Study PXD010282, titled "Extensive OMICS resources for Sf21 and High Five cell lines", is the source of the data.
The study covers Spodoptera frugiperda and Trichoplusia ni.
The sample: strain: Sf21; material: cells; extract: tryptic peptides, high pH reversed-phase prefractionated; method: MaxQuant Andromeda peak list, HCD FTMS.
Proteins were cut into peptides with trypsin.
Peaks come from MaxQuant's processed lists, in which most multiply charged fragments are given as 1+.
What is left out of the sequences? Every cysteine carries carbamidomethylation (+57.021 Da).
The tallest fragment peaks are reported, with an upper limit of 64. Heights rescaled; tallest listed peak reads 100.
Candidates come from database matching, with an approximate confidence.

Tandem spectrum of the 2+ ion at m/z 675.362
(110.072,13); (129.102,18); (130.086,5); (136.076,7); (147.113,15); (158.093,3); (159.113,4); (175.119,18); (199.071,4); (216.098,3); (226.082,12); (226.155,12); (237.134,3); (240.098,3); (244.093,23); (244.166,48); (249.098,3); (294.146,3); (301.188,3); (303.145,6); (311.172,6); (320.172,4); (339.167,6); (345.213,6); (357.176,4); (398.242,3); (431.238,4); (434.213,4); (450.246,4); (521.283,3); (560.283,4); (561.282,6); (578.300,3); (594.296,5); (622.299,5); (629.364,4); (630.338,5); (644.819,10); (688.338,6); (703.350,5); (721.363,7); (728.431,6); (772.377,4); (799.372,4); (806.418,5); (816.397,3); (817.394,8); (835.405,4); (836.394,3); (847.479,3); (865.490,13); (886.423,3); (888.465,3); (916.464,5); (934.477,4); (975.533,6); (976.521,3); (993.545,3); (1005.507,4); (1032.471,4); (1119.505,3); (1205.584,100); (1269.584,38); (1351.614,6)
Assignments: 147.11 y1 +K, 244.17 y2 +P, 345.21 y3 +T, 629.36 y6 +NVA, 728.43 y7 +V, 865.49 y8 +H, 993.55 y9 +Q, 244.09 b2 +EN, 357.18 b3 +I, 622.30 b5 +QH, 721.36 b6 +V, 835.41 b7 +N, 934.48 b8 +V, 1005.51 b9 +A, 129.10 y1-H2O, 130.09 y1-NH3, 226.16 y2-H2O, 398.24 y4-H2O, 847.48 y8-H2O, 975.53 y9-H2O, 976.52 y9-NH3, 226.08 b2-H2O, 339.17 b3-H2O, 703.35 b6-H2O, 817.39 b7-H2O, 916.46 b8-H2O, 216.10 a2, 594.30 a5, 237.13 internal-HV, 450.25 internal-HVNV, 110.07 Imm-H
Proposed peptide: ENIQHVNVATPK
Estimated probability: 0.99
Modifications: none | Chemical formula: C58H96N18O19 | Monoisotopic mass: 1348.7099 Da | Neutral mass: 1348.709 Da | Residues whose order the peaks leave open: E1-N2